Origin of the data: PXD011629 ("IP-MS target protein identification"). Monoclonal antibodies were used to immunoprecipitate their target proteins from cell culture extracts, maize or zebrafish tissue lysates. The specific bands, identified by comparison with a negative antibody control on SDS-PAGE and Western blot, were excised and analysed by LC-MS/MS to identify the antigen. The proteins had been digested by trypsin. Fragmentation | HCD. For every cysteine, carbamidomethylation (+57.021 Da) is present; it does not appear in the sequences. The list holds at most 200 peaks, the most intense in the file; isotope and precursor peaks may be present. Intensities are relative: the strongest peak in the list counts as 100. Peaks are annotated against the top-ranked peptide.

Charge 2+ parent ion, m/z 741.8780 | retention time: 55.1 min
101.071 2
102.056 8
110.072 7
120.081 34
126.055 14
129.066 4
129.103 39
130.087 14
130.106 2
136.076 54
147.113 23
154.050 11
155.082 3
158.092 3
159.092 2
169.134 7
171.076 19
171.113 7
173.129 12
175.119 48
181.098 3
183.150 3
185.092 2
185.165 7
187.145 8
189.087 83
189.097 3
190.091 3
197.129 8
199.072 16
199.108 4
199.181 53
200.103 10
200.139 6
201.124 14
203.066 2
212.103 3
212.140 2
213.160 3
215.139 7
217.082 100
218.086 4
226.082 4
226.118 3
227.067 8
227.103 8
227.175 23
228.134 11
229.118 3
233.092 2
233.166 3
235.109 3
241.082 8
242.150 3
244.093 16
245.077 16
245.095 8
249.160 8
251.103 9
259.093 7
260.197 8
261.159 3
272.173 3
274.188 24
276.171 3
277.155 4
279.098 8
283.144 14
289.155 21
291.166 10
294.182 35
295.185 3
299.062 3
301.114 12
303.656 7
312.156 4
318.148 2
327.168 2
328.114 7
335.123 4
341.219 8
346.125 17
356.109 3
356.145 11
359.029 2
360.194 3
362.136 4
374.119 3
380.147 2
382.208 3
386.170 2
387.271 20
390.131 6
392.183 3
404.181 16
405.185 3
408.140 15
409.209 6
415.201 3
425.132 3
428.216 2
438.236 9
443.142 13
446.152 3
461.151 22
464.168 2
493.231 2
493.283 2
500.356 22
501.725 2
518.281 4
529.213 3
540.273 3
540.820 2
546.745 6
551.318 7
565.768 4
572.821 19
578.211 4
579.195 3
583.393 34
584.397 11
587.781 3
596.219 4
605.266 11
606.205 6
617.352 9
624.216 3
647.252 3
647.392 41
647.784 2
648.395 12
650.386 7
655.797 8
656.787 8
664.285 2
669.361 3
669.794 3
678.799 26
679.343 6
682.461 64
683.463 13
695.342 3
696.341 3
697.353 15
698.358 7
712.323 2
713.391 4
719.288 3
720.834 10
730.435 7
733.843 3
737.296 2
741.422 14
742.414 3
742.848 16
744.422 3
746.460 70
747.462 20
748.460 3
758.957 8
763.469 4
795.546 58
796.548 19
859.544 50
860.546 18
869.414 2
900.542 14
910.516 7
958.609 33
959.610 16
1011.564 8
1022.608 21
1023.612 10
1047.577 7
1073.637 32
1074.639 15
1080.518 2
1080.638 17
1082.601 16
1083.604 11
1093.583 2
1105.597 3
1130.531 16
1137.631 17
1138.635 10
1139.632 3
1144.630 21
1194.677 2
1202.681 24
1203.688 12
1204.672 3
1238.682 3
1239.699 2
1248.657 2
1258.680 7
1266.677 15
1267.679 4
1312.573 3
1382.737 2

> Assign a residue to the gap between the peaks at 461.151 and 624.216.
The peaks are 163.065 apart, matching tyrosine (Y) with residue mass 163.063.

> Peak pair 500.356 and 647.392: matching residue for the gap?
Gap 147.036: methionine (M) with oxidation, residue mass 147.035.

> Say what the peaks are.
175.119: y1 +R | 274.188: y2 +V | 387.271: y3 +I | 500.356: y4 +I | 647.392: y5 +M(+15.99) | 746.460: y6 +V | 859.544: y7 +L | 1022.608: y8 +Y | 1137.631: y9 +D | 1266.677: y10 +E | 217.082: b2 +SE | 346.125: b3 +E | 461.151: b4 +D | 624.216: b5 +Y | 737.296: b6 +L | 158.092: y1-NH3 | 583.393: y5-CH4SO | 682.461: y6-CH4SO | 795.546: y7-CH4SO | 958.609: y8-CH4SO | 1073.637: y9-CH4SO | 1202.681: y10-CH4SO | 1248.657: y10-H2O | 199.072: b2-H2O | 328.114: b3-H2O | 443.142: b4-H2O | 606.205: b5-H2O | 719.288: b6-H2O | 189.087: a2 | 596.219: a5 | 356.109: int EED-H2O | 360.194: int LVM(+15.99) | 374.119: int EED | 390.131: int EDY-H2O | 392.183: int DYL | 408.140: int EDY | 102.056: immonium E | 136.076: immonium Y | 190.091: a2 iso1 | 218.086: b2 iso1 | 584.397: y5-CH4SO iso1 | 648.395: y5 iso1 | 683.463: y6-CH4SO iso1 | 747.462: y6 iso1 | 748.460: y6 iso2 | 796.548: y7-CH4SO iso1 | 860.546: y7 iso1 | 959.610: y8-CH4SO iso1 | 1023.612: y8 iso1 | 1074.639: y9-CH4SO iso1 | 1138.635: y9 iso1 | 1139.632: y9 iso2 | 1203.688: y10-CH4SO iso1 | 1267.679: y10 iso1

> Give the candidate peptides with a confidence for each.
1. SEEDYLVM(+15.99)IIVR	99%

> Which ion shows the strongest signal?
It is b2 at m/z 217.082: the first 2 residues (SE), charge 1+.